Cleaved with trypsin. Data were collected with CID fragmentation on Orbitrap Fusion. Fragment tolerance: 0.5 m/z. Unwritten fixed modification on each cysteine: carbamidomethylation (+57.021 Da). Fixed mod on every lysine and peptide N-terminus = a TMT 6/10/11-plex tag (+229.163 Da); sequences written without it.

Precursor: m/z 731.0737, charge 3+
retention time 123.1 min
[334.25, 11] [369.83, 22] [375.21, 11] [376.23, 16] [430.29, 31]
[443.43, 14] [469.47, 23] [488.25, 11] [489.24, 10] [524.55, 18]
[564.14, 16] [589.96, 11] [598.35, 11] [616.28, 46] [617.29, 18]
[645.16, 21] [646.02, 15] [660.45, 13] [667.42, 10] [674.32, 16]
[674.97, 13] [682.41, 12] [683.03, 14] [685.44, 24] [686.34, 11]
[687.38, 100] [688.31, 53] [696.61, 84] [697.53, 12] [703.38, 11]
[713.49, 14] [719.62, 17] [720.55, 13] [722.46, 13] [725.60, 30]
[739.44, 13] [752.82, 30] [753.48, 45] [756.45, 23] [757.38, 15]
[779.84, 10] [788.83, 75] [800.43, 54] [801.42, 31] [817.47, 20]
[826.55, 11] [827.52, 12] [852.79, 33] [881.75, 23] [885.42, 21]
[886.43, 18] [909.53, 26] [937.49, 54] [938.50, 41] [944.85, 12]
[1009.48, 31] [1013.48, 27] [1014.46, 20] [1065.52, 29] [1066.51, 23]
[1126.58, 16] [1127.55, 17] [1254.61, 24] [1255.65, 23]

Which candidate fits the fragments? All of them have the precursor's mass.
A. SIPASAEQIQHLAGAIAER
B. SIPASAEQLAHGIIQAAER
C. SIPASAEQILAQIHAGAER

SIPASAEQIQHLAGAIAER (A). Matched b and y ions by option: 25 for A, 20 for B and 15 for C.

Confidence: very high, 99%
Assignments: y3 (375.21); b2 (430.29); y9++ (469.47); y4 (488.25); y11++ (589.96); b4 (598.35); y6 (616.28); y6 isotope (617.29); b5-H2O (667.42); b5 (685.44); b5 isotope (686.34); y7 (687.38); y7 isotope (688.31); b11++ (696.61); b12++ (752.82); b6 (756.45); b6 isotope (757.38); y8 (800.43); y8 isotope (801.42); b15++ (852.79); y17++ (881.75); b7 (885.42); y9 (937.49); y9 isotope (938.50); b17++ (944.85); b18++ (1009.48); b8 (1013.48); b8 isotope (1014.46); y10 (1065.52); y10 isotope (1066.51); b9 (1126.58); b10 (1254.61); b10 isotope (1255.65)